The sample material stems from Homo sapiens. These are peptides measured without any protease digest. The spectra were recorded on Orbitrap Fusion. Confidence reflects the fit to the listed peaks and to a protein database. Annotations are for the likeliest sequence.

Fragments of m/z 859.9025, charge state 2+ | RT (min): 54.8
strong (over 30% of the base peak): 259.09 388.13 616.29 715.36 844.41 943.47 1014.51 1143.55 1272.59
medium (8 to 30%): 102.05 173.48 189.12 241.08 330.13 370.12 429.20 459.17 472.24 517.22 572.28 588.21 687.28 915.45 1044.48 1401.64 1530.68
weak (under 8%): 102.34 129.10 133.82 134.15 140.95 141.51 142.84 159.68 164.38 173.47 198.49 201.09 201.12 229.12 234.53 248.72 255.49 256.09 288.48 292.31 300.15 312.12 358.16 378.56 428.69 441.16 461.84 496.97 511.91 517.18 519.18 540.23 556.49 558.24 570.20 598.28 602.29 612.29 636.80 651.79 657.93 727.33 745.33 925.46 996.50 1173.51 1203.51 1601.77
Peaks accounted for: 189.12 y2 +VA; 517.22 b5; 616.29 b6 +V; 715.36 b7 +V; 844.41 b8 +E; 943.47 b9 +V; 472.24 b9^2; 1014.51 b10 +A; 1143.55 b11 +E; 572.28 b11^2; 1272.59 b12 +E; 636.80 b12^2; 1401.64 b13 +E; 1530.68 b14 +E; 300.15 y3-H2O; 429.20 y4-H2O; 558.24 y5-H2O; 687.28 y6-H2O; 256.09 b3-H2O; 598.28 b6-H2O; 925.46 b9-H2O; 996.50 b10-H2O; 201.09 AE internal; 201.12 VE-CO internal; 229.12 VE internal; 241.08 EE-H2O internal; 259.09 EE internal; 312.12 AEE-H2O internal; 330.13 AEE internal; 358.16 EEV internal; 370.12 EEE-H2O internal; 388.13 EEE internal; 459.17 AEEE internal; 517.18 EEEE internal; 102.05 immonium E
Sequence: GSEDKVVEVAEEEEVA, probability 0.99
PTMs: none
Formula: C71H115N17O32
Theoretical neutral mass: 1717.7894 Da
Share of listed intensity explained: 79%
Protein: Amyloid-beta precursor protein (APP, P05067)
Protein's organism: Homo sapiens
Observed mass: 1717.790 Da